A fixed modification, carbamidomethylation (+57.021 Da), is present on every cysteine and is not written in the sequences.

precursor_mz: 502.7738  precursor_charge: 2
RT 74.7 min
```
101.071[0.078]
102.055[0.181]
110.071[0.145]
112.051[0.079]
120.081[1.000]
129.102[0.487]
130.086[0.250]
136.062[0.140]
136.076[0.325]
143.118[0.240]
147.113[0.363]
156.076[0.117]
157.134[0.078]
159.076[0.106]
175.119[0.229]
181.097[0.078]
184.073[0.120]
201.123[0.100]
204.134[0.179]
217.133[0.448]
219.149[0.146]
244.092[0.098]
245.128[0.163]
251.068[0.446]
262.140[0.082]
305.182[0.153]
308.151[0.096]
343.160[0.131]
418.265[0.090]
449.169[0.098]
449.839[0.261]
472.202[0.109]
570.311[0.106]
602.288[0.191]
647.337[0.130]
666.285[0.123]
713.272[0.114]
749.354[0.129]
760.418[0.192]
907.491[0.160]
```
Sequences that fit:
#1 PFLNDLTGK 0.99
Calculated mass: 1003.5338 Da
Error: -0.8 ppm
Intensity explained: 51%
Bond coverage: 7 of 8
Source protein: Sm protein F (D9Q98_007878, A0A9D4THN3)
Location: 11-19
Organism: Chlorella vulgaris
Interpreted peaks: {"F immonium": 120.081, "y1-H2O": 129.102, "y1-NH3": 130.086, "y1": 147.113, "TG internal": 159.076, "y4-NH3^2": 201.123, "y2": 204.134, "a2": 217.133, "b2": 245.128, "y3": 305.182, "LND internal": 343.160, "y4": 418.265, "y6": 647.337, "y7": 760.418, "y8": 907.491}

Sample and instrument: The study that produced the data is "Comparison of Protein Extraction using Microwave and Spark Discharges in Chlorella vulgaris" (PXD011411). The sample comes from Chlorella vulgaris. Sample conditions: material: whole cells; treatment: spark discharge; extract: pellet; time: directly processed. The enzyme used for digestion was trypsin. Acquisition details: instrument Q Exactive, fragmentation HCD.